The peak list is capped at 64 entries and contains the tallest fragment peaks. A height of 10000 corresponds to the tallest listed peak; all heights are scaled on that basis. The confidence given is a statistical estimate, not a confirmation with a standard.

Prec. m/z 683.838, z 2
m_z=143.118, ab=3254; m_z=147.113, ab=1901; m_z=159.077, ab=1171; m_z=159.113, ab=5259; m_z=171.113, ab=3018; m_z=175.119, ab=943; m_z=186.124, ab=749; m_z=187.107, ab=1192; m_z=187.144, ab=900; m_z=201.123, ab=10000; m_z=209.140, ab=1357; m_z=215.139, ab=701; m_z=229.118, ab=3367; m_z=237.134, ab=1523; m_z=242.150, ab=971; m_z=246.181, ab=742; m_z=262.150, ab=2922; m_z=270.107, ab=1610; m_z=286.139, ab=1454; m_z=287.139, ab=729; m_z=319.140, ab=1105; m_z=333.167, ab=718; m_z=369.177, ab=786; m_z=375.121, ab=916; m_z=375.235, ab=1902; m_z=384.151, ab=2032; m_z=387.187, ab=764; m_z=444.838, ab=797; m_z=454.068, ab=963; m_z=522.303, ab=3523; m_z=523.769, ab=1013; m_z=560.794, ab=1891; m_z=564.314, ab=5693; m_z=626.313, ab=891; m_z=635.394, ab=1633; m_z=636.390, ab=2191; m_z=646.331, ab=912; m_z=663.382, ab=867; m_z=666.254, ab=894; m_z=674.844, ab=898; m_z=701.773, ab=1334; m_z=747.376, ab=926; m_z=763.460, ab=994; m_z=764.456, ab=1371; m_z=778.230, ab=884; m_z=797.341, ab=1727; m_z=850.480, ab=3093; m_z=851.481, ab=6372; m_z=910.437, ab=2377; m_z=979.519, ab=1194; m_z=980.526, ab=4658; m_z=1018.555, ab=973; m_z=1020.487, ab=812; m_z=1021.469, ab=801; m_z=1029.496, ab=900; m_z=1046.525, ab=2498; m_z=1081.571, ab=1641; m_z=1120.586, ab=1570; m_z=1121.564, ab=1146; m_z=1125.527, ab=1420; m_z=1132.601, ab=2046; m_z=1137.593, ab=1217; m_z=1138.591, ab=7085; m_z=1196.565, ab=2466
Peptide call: AVASQLDC(+57.02)N(+0.98)FLK
Match probability: 0.65
Observed mass: 1365.661 Da
Fragment annotation:
m_z=143.118, ab=3254, id=a2; m_z=147.113, ab=1901, id=y1; m_z=159.077, ab=1171, id=?; m_z=159.113, ab=5259, id=?; m_z=171.113, ab=3018, id=b2; m_z=175.119, ab=943, id=?; m_z=186.124, ab=749, id=?; m_z=187.107, ab=1192, id=?; m_z=187.144, ab=900, id=?; m_z=201.123, ab=10000, id=?; m_z=209.140, ab=1357, id=?; m_z=215.139, ab=701, id=?; m_z=229.118, ab=3367, id=?; m_z=237.134, ab=1523, id=?; m_z=242.150, ab=971, id=b3; m_z=246.181, ab=742, id=?; m_z=262.150, ab=2922, id=?; m_z=270.107, ab=1610, id=?; m_z=286.139, ab=1454, id=?; m_z=287.139, ab=729, id=?; m_z=319.140, ab=1105, id=?; m_z=333.167, ab=718, id=?; m_z=369.177, ab=786, id=?; m_z=375.121, ab=916, id=?; m_z=375.235, ab=1902, id=?; m_z=384.151, ab=2032, id=?; m_z=387.187, ab=764, id=?; m_z=444.838, ab=797, id=?; m_z=454.068, ab=963, id=?; m_z=522.303, ab=3523, id=?; m_z=523.769, ab=1013, id=?; m_z=560.794, ab=1891, id=?; m_z=564.314, ab=5693, id=?; m_z=626.313, ab=891, id=?; m_z=635.394, ab=1633, id=?; m_z=636.390, ab=2191, id=?; m_z=646.331, ab=912, id=?; m_z=663.382, ab=867, id=?; m_z=666.254, ab=894, id=?; m_z=674.844, ab=898, id=?; m_z=701.773, ab=1334, id=?; m_z=747.376, ab=926, id=?; m_z=763.460, ab=994, id=?; m_z=764.456, ab=1371, id=?; m_z=778.230, ab=884, id=?; m_z=797.341, ab=1727, id=y6; m_z=850.480, ab=3093, id=?; m_z=851.481, ab=6372, id=?; m_z=910.437, ab=2377, id=y7; m_z=979.519, ab=1194, id=?; m_z=980.526, ab=4658, id=?; m_z=1018.555, ab=973, id=?; m_z=1020.487, ab=812, id=y8-H2O; m_z=1021.469, ab=801, id=y8-NH3; m_z=1029.496, ab=900, id=?; m_z=1046.525, ab=2498, id=?; m_z=1081.571, ab=1641, id=?; m_z=1120.586, ab=1570, id=?; m_z=1121.564, ab=1146, id=?; m_z=1125.527, ab=1420, id=y9; m_z=1132.601, ab=2046, id=?; m_z=1137.593, ab=1217, id=?; m_z=1138.591, ab=7085, id=?; m_z=1196.565, ab=2466, id=y10

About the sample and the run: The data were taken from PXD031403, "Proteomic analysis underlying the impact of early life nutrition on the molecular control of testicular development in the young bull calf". The biological material was derived from Bos taurus. Proteins were subjected to digestion with trypsin. Instrument: Q Exactive, HCD.